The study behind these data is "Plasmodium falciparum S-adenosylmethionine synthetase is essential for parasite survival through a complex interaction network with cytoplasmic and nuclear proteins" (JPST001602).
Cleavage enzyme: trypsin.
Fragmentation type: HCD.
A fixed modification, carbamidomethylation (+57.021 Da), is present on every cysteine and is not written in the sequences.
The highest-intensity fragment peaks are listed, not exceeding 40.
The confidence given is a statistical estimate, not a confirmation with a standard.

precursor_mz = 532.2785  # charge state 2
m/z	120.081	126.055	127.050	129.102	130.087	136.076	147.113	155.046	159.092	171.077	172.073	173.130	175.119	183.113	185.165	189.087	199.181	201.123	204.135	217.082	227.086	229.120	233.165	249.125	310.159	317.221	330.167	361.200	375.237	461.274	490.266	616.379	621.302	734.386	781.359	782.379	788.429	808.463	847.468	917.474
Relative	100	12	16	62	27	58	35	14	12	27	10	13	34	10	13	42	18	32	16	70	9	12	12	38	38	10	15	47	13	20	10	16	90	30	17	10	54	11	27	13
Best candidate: SELICGSLGK - 99%
PTMs: only the fixed ones | Calculated mass: 1062.5379 Da | Intensity explained: 40% | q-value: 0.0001 | Order not fixed by the main ion series: S1-E2, G6-S7
Ions assigned: 147.113 -> y1+ | 204.135 -> y2+ | 317.221 -> y3+ | 461.274 -> y5+ | 621.302 -> y6+ | 734.386 -> y7+ | 847.468 -> y8+ | 217.082 -> b2+ | 330.167 -> b3+ | 129.102 -> y1-H2O+ | 130.087 -> y1-NH3+ | 189.087 -> a2+